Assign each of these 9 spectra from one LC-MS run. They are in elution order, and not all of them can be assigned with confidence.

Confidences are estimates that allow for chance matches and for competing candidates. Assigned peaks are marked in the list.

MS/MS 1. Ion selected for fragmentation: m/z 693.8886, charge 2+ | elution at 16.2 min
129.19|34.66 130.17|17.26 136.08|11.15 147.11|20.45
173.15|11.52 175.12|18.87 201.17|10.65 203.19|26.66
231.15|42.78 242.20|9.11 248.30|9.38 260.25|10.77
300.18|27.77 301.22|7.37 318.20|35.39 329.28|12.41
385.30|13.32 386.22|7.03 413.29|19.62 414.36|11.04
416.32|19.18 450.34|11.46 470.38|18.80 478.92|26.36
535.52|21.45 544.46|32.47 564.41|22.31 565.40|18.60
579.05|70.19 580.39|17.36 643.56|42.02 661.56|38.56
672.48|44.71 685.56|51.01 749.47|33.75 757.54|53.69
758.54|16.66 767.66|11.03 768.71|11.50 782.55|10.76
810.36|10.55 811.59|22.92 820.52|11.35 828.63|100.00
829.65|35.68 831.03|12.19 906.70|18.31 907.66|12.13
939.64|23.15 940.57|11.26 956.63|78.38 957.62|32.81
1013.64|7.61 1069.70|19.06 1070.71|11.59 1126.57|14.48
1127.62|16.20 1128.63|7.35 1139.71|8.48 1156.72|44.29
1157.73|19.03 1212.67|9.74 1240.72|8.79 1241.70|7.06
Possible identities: unassigned

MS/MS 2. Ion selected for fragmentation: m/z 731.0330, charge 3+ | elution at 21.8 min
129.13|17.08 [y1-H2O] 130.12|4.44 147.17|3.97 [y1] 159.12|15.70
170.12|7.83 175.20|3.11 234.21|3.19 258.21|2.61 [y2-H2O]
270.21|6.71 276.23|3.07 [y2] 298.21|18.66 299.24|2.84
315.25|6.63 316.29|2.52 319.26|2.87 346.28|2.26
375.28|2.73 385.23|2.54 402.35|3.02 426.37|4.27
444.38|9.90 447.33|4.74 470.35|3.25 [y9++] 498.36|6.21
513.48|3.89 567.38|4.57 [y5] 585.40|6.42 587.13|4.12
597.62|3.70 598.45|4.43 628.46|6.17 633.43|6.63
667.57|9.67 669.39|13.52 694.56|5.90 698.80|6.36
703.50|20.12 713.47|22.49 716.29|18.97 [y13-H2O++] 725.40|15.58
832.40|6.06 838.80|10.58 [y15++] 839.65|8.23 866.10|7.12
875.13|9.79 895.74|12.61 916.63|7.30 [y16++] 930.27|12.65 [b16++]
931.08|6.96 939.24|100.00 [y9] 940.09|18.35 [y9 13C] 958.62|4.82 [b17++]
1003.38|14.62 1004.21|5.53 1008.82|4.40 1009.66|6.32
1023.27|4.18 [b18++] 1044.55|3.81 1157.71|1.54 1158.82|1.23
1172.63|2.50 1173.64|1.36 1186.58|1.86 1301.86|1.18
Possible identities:
  VMERLIEFAYTASISM(+15.99)GEK	weak

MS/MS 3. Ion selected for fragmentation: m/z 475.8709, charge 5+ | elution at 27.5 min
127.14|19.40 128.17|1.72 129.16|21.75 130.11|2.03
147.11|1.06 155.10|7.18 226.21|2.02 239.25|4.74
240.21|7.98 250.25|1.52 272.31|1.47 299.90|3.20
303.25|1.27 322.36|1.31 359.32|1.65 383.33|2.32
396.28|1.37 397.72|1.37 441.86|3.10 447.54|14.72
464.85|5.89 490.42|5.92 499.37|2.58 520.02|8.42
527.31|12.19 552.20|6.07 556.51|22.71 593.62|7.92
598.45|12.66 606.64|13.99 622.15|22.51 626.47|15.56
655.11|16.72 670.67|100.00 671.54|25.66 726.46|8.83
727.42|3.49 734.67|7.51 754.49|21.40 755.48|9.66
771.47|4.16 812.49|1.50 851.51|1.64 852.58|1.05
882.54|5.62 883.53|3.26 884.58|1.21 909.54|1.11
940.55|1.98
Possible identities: unidentified

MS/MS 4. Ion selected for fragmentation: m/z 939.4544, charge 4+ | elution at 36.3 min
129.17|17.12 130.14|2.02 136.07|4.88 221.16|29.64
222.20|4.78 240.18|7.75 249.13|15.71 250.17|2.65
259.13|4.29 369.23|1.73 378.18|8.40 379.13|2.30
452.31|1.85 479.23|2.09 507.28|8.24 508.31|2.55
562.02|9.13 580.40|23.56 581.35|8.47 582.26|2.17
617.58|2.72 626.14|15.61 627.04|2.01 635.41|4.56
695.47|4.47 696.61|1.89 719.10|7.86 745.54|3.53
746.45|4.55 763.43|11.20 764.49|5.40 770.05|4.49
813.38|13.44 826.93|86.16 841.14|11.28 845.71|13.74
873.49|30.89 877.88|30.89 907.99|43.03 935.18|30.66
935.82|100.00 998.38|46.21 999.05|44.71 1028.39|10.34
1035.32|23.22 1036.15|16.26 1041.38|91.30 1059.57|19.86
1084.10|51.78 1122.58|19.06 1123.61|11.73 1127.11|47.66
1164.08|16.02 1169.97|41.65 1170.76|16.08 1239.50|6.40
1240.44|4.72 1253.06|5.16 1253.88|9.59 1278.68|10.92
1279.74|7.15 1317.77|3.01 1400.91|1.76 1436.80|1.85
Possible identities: unidentified

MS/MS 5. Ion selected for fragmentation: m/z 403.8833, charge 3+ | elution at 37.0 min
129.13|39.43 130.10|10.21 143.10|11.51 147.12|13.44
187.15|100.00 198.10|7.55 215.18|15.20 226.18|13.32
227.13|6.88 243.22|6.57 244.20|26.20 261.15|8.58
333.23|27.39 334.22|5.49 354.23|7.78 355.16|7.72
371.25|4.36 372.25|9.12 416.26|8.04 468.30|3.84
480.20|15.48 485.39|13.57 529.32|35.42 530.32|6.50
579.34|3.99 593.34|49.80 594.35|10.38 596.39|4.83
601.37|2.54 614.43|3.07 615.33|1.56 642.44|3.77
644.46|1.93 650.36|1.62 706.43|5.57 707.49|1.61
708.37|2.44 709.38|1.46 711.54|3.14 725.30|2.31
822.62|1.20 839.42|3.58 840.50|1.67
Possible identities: no confident match

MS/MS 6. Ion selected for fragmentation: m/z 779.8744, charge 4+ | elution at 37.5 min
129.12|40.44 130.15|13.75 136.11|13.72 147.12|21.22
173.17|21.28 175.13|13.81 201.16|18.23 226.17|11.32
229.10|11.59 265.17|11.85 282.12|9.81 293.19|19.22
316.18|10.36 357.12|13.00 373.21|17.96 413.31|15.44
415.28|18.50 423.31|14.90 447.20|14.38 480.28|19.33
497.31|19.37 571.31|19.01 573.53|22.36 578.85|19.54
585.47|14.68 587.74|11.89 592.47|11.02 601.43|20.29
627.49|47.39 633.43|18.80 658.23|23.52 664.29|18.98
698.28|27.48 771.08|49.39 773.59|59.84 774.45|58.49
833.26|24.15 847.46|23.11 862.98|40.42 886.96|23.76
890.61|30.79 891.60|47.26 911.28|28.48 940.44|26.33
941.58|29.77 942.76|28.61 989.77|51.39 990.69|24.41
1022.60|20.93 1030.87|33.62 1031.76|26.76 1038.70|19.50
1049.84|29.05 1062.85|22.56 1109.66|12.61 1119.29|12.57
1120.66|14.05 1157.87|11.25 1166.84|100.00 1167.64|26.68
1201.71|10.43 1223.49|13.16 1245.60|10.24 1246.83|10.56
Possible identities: not identified

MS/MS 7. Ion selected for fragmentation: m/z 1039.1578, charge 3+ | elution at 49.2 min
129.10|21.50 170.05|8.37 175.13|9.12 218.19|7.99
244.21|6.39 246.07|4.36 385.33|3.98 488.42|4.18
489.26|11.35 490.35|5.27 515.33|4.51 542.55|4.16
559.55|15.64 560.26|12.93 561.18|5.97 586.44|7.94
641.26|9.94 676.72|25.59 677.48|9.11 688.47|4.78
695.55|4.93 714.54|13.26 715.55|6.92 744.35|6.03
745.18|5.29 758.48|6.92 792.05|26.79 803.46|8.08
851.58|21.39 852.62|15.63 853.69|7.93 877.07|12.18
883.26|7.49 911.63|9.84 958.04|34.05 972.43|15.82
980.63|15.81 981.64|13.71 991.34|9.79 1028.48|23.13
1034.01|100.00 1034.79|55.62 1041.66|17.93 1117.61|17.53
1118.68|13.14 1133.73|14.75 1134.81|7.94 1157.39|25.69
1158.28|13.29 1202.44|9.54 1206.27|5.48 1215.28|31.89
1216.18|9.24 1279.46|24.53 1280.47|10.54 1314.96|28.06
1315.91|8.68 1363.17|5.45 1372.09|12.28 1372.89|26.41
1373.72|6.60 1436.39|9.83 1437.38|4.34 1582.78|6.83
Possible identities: no reliable match

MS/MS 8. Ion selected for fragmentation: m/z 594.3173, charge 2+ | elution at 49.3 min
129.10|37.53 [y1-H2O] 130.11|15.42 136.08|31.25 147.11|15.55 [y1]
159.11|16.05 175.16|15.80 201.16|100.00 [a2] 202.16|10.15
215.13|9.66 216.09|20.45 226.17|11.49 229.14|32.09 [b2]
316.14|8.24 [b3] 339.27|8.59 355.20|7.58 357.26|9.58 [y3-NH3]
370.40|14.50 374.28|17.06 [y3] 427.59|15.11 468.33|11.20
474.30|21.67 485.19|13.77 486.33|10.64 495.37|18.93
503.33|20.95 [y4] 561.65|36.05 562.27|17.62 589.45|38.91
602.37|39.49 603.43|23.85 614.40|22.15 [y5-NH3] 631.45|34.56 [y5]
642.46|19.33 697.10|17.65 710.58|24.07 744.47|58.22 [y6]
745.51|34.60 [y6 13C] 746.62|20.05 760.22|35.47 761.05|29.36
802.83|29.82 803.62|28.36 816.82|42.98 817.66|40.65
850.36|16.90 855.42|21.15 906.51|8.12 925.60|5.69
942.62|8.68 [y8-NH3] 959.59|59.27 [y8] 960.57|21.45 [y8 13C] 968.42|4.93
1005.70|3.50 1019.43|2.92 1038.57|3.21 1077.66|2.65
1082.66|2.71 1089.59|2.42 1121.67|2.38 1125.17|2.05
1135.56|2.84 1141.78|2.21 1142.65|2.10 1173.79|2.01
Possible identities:
  DLSQLQENLK	very strong

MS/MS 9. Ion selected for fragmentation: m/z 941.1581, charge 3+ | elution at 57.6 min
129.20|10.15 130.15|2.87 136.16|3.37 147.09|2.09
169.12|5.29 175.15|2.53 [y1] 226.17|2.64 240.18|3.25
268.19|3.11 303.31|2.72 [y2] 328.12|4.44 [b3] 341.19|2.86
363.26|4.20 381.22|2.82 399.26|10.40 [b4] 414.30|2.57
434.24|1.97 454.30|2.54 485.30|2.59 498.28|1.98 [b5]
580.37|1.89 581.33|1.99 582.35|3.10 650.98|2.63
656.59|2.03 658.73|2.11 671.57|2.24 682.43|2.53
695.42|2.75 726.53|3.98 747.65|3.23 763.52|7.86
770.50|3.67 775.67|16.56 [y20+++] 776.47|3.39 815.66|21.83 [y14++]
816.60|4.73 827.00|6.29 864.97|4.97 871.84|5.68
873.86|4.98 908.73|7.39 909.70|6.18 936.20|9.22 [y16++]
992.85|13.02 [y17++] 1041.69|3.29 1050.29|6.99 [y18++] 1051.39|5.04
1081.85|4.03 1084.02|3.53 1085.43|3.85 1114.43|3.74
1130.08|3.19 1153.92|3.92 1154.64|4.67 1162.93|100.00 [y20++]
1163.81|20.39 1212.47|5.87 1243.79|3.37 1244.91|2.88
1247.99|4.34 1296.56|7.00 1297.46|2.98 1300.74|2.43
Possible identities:
  (+42.01)-STPAVPQDLQLPPSQRAQSAFKEQR	very strong

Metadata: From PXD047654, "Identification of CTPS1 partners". The sample derives from Homo sapiens. Experimental condition: strain: HEK293T; material: cells; extract: GFP-Trap immunoprecipitate, on-bead tryptic digest. The digest was prepared with trypsin. Acquisition: HCD on Orbitrap Fusion. Fragment m/z values are accurate only to about 0.5.